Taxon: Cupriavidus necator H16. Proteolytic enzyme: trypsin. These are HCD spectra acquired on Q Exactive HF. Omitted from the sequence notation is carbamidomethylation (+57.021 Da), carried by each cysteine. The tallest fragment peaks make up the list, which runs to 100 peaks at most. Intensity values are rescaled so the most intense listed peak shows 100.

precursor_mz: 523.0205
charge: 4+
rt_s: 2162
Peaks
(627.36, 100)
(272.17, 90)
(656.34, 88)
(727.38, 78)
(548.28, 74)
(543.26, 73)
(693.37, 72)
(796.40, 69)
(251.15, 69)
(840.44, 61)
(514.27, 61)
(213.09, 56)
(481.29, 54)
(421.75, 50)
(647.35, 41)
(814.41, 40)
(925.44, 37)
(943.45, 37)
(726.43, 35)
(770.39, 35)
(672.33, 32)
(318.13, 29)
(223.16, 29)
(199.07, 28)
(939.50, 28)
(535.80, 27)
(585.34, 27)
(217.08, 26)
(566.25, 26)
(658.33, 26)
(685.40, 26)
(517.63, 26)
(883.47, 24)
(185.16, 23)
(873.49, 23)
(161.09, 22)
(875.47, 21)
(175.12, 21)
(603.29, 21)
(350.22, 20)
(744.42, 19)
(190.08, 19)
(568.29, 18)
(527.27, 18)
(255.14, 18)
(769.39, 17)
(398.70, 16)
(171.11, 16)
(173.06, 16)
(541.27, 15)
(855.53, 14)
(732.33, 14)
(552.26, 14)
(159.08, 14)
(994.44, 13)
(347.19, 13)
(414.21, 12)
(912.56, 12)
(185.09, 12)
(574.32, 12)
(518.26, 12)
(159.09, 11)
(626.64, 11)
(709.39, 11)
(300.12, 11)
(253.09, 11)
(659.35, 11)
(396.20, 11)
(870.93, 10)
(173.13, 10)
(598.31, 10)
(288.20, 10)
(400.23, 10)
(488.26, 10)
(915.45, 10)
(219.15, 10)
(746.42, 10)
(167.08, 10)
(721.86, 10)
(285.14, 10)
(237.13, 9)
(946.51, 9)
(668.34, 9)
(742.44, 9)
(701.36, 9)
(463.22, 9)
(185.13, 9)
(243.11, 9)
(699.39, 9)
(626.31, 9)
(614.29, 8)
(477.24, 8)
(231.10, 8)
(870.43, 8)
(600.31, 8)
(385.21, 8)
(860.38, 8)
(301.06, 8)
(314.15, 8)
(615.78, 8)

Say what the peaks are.
y1 175.12, y2 272.17, y4 548.28, y5 647.35, y6 746.42, y7 883.47, y9++ 568.29, y11++ 668.34, y15++ 870.43, y16+++ 626.31, b3 350.22, b12++ 672.33, b13++ 721.86, y2-NH3 255.14, a2 185.16, y16+++ iso1 626.64, y15++ iso1 870.93

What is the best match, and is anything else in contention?
VLHFGEASIHDHVVFEPR
Match probability: 0.99

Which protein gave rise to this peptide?
DUF1857 family protein (H16_A2121, Q0K9V1), residues 61 to 78.

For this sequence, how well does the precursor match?
Compared with the calculated m/z (523.0208), the error amounts to -0.6 ppm.

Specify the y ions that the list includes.
y1, y2, y4, y5, y6, y7, y9, y11, y15 and y16.